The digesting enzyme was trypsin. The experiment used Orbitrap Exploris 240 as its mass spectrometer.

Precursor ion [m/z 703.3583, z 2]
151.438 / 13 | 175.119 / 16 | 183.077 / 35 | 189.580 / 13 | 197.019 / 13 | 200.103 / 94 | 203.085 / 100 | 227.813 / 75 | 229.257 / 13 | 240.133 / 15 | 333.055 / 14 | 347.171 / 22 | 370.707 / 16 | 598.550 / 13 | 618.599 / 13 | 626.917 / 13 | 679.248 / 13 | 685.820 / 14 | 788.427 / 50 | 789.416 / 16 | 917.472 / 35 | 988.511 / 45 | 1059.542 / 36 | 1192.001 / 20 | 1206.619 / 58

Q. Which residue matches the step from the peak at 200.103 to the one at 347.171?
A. With a residue mass of 147.068, phenylalanine (F) matches the gap of 147.068.

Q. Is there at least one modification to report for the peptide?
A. No, none.

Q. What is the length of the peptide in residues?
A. Residue count: 13.

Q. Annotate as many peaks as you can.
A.
175.119,y1+
183.077,b2-NH3+
200.103,b2+
347.171,b3+
788.427,y7+
917.472,y8+
988.511,y9+
1059.542,y10+
1206.619,y11+

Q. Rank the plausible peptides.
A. AQFAAEGVQVETR
Confidence: 0.99
Next best: none found

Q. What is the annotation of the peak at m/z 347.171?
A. The peak at m/z 347.171 is b3+: the first 3 residues (AQF), charge 1+.

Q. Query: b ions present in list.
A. b2 and b3.